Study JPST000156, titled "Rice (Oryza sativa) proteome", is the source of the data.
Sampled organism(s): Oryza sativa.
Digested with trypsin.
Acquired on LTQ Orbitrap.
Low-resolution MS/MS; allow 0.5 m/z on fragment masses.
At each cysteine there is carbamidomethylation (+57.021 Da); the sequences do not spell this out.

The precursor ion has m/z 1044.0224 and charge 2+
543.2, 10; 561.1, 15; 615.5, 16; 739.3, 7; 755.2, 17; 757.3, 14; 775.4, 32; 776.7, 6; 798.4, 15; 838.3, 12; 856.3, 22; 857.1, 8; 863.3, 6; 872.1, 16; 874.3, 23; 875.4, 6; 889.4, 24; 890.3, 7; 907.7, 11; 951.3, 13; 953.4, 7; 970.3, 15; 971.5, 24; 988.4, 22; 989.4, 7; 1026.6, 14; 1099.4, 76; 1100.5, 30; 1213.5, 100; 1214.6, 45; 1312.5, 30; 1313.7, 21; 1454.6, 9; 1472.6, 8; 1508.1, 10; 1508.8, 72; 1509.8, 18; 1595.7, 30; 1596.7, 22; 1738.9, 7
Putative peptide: SVSAFSPVVNPINCPWGQK, 99%
Modified residues: only the fixed ones; Monoisotopic mass: 2086.0306 Da; Precursor error: -0.2 ppm; Neutral mass: 2086.030 Da; Order taken from the database: S1-V2, A4-F5, P7-V9, P11-I12, N13-C14, P15-K19
Fragment annotation: b6-H2O at 561.1, y5 at 615.5, y13++ at 755.2, b8-H2O or y6-H2O at 757.3, b8 or y6 at 775.4, y14++ at 798.4, b9-H2O at 856.3, b9-H2O isotope at 857.1, y15++ or y7-NH3 at 872.1, b9 at 874.3, b9 isotope at 875.4, y7 at 889.4, y7 isotope at 890.3, y16++ at 907.7, y17++ at 951.3, b10-H2O at 970.3, b10-NH3 at 971.5, b10 at 988.4, b10 isotope at 989.4, y9 at 1099.4, y9 isotope at 1100.5, y10 at 1213.5, y10 isotope at 1214.6, y11 or b13 at 1312.5, b14-H2O at 1454.6, b14 at 1472.6, y13 at 1508.8, y13 isotope at 1509.8, y14 at 1595.7, y14 isotope at 1596.7, b16-NH3 at 1738.9